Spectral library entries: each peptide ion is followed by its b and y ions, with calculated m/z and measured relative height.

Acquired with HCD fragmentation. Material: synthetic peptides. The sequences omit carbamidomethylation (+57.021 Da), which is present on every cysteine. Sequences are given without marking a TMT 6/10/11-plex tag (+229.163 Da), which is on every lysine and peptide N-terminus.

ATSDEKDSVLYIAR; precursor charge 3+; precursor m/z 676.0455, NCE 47
175.119	100	y1+
246.156	17	y2+
301.207	40	b1+
359.240	12	y3+
402.255	14	b2+
489.287	8	b3+
522.303	12	y4+
545.811	7	b6++
603.324	57	b7++
604.314	51	b4+
635.388	7	y5+
646.840	41	b8++
696.375	13	b9++
711.911	3	y10++
733.357	12	b5+
752.917	5	b10++
821.488	40	y7+
936.515	6	y8+
1205.641	2	b7+

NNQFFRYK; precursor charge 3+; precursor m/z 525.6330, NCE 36
270.173	3	y2++
344.213	24	b1+
348.224	6	y3++
376.276	65	y1+
421.758	9	y4++
458.256	31	b2+
495.292	8	y5++
518.780	37	b6++
539.339	100	y2+
559.321	12	y6++
586.315	91	b3+
600.312	4	b7++
616.343	18	y7++
733.383	46	b4+
842.509	2	y4+
880.451	13	b5+
1231.678	2	y7+

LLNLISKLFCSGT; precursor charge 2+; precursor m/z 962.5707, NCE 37
343.254	100	b1+
424.150	3	y4+
456.338	55	b2+
570.381	66	b3+
571.218	2	y5+
620.923	53	b7++
677.465	45	b8++
683.465	57	b4+
751.000	28	b9++
796.549	35	b5+
831.015	20	b10++
874.531	7	b11++
883.581	13	b6+
903.042	9	b12++
1041.560	10	y7+
1128.592	26	y8+
1240.839	2	b7+
1241.676	11	y9+
1353.923	3	b8+
1354.760	5	y10+
1468.803	6	y11+
1581.887	3	y12+

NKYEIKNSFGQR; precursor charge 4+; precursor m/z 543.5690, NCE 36
175.119	94	y1+
344.213	12	b1+
351.239	31	b2++
360.199	12	y3+
432.771	19	b3++
488.645	38	b6+++
497.292	56	b4++
507.267	12	y4+
526.659	44	b7+++
533.304	38	y7++
553.834	12	b5++
555.669	81	b8+++
589.846	38	y8++
594.299	12	y5+
604.692	50	b9+++
610.021	19	y11+++
623.699	56	b10+++
654.367	12	y9++
666.386	100	b11+++
708.342	6	y6+
735.899	12	y10++

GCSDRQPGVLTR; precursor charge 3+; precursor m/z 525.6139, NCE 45
175.119	100	y1+
273.174	3	y5++
276.167	9	y2+
287.192	9	b1+
389.251	7	y3+
403.195	14	b5++
447.222	13	b2+
463.780	9	y8++
467.224	9	b6++
488.319	3	y4+
521.294	3	y9++
534.254	7	b3+
544.261	23	b8++
545.341	13	y5+
593.795	7	b9++
642.393	40	y6+
649.281	31	b4+
700.861	4	b11++
770.452	8	y7+
805.382	5	b5+
1030.494	3	b7+

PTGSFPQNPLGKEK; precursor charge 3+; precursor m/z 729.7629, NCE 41
376.276	22	y1+
428.271	9	b2+
431.792	3	y3++
460.302	9	y4++
485.292	15	b3+
505.318	16	y2+
565.371	33	y6++
572.324	62	b4+
622.392	8	y7++
686.422	2	y8++
719.393	100	b5+
734.948	20	y9++
808.482	4	y10++
816.445	2	b6+
841.985	3	b12++
862.576	9	y3+
919.598	42	y4+
944.504	22	b7+
1032.682	13	y5+
1058.547	29	b8+
1129.734	46	y6+
1243.777	13	y7+
1468.889	13	y9+

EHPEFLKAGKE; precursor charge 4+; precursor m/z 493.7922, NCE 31
248.639	7	b2++
297.166	1	b3++
317.192	1	y4++
359.213	24	b1+
361.687	28	b4++
417.601	2	y7+++
435.221	10	b5++
447.264	11	b7+++
470.943	4	b8+++
489.950	1	b9+++
491.763	1	b6++
492.966	67	y9+++
495.821	42	y5++
496.272	100	b2+
505.318	4	y2+
552.363	35	y6++
562.340	17	y3+
609.036	1	b10+++
625.897	78	y7++
633.377	21	y4+
690.419	23	y8++
722.367	2	b4+
738.945	10	y9++

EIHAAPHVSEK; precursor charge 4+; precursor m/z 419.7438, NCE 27
296.679	2	y3++
305.182	26	b3++
329.185	33	b7+++
340.700	12	b4++
346.213	3	y4++
359.213	15	b1+
362.208	7	b8+++
376.219	38	b5++
376.276	24	y1+
391.219	11	b9+++
402.226	5	y9+++
414.742	7	y5++
424.745	13	b6++
434.233	3	b10+++
439.921	4	y10+++
463.269	17	y6++
472.297	23	b2+
493.274	67	b7++
498.787	4	y7++
505.318	26	y2+
534.306	13	y8++
592.350	100	y3+
602.835	1	y9++
609.356	4	b3+
680.393	6	b4+
691.419	13	y4+
751.430	27	b5+
828.478	1	y5+

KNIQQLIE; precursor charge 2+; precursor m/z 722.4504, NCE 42
148.060	3	y1+
261.145	5	y2+
471.810	86	b4++
535.840	100	b5++
587.428	7	b1+
592.382	15	b6++
648.924	1	b7++
701.471	13	b2+
814.555	6	b3+
942.614	13	b4+
1070.672	7	b5+
1183.756	1	b6+